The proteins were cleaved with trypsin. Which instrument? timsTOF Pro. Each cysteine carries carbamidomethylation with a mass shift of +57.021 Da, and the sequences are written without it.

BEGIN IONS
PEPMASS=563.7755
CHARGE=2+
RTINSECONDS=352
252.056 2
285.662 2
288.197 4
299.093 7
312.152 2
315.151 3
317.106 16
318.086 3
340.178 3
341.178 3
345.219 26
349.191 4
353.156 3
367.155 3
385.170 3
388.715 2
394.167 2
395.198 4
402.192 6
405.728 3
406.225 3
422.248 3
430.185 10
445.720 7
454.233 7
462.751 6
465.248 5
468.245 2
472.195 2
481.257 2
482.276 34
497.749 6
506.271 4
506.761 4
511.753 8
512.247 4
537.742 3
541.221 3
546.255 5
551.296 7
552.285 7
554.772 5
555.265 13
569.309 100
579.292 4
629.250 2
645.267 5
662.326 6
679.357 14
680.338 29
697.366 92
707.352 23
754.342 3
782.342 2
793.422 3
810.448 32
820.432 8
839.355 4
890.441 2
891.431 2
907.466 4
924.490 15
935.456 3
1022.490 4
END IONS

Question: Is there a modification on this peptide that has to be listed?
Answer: Yes (deamidation on N1).

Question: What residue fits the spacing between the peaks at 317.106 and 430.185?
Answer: The two peaks differ by 113.079; this matches leucine or isoleucine (L/I), residue mass 113.084.

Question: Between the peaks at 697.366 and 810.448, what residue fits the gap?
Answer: The gap amounts to 113.082; the matching residue is leucine or isoleucine (L/I) at residue mass 113.084.

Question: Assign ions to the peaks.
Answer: 288.197 y_2, 299.093 b_3-H2O, 317.106 b_3, 340.178 y_6-H2O++, 345.219 y_3, 349.191 y_6++, 353.156 internal QSH, 395.198 internal SHGI, 402.192 a_4, 405.728 y_7++, 430.185 b_4, 454.233 y_8-NH3++, 462.751 y_8++, 465.248 y_4-NH3, 482.276 y_4, 497.749 y_9-NH3++, 541.221 b_5-NH3, 551.296 y_5-H2O, 552.285 y_5-NH3, 554.772 prec-H2O++, 555.265 prec-NH3++, 569.309 y_5, 679.357 y_6-H2O, 680.338 y_6-NH3, 697.366 y_6, 793.422 y_7-NH3, 810.448 y_7, 839.355 b_8, 907.466 y_8-NH3, 924.490 y_8

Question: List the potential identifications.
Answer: N[+0.9840]SNLQSHGIR
Estimated probability: 98%
Not ruled out: n/a

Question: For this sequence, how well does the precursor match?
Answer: That is an error of -14.4 ppm, since the calculated m/z is 563.7836.